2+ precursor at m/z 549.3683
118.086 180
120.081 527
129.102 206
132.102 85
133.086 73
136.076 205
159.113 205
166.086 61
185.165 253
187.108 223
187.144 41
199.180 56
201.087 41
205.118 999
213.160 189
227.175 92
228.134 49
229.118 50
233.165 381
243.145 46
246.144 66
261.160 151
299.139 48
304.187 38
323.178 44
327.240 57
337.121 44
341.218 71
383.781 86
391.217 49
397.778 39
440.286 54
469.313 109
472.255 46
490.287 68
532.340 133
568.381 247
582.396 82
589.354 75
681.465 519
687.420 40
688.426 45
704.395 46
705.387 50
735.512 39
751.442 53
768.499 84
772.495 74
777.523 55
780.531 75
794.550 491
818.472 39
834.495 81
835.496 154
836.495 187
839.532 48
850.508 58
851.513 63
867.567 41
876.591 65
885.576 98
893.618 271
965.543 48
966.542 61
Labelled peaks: y1 +V at 118.086; y2 +S at 205.118; y3 +V at 304.187; y7 at 772.495; y8 +I at 885.576; b2 +VL at 213.160; b5 +IKN at 568.381; b6 +L at 681.465; b7 +L at 794.550; b7(2+) at 397.778; b8 +V at 893.618; y2-H2O at 187.108; y8-H2O at 867.567; b7-NH3 at 777.523; b8-NH3 at 876.591; a2 at 185.165; int(LI-CO) at 199.180; int(LI) at 227.175; int(NL) at 228.134; int(KN) at 243.145; int(NLL) at 341.218; int(NLLV) at 440.286; int(LIKN) at 469.313
Best hit: VLIKNLLVSV
Probability correct: 99%
Molecular formula: C52H96N12O13
Mass error: +0.1 ppm
Explained intensity: 52%
Cleavages seen: 7 of 9
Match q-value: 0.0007
Protein match: Microtubule-actin cross-linking factor 1, isoforms 6/7 (MACF1, O94854)
Location: 2646-2655
Taxon: Homo sapiens
Observed mass: 1096.722 Da

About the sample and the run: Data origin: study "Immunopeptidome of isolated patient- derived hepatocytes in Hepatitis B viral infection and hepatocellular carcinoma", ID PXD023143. Organism: Homo sapiens. Measurement was carried out with no protease digestion. The instrument in this experiment was Orbitrap Fusion Lumos; ions were fragmented by HCD.